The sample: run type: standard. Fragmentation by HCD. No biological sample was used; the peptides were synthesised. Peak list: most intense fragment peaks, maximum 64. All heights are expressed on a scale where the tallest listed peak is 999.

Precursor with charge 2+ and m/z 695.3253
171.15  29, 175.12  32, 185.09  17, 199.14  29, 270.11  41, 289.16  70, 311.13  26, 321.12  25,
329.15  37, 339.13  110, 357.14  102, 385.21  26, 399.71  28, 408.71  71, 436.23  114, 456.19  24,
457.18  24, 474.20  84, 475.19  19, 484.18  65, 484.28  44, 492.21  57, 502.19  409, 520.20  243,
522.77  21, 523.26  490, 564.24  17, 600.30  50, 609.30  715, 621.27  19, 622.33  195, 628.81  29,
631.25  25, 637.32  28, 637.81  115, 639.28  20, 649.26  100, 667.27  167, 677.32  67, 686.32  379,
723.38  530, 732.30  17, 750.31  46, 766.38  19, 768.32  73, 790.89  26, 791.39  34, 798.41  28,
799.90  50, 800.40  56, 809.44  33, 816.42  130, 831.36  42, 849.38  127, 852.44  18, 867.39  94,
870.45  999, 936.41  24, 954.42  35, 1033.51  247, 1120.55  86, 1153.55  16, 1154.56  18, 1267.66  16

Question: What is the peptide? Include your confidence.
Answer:
1. DGPSYFTVSFNR, probability 99%

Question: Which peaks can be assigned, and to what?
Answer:
175.12 → y1+
185.09 → internal PS
270.11 → b3+
289.16 → y2+
329.15 → a4+
339.13 → b4-H2O+
357.14 → b4+
436.23 → y3+
492.21 → a5+
502.19 → b5-H2O+
520.20 → b5+
523.26 → y4+
600.30 → y10-H2O++
609.30 → y10++
622.33 → y5+
628.81 → y11-H2O++
637.81 → y11++
639.28 → a6+
649.26 → b6-H2O+
667.27 → b6+
686.32 → precursor-H2O++
723.38 → y6+
750.31 → b7-H2O+
768.32 → b7+
849.38 → b8-H2O+
852.44 → y7-H2O+
867.39 → b8+
870.45 → y7+
936.41 → b9-H2O+
954.42 → b9+
1033.51 → y8+
1120.55 → y9+

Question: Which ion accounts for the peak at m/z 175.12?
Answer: It is y1+ at m/z 175.12: the last residue (R), charge 1+.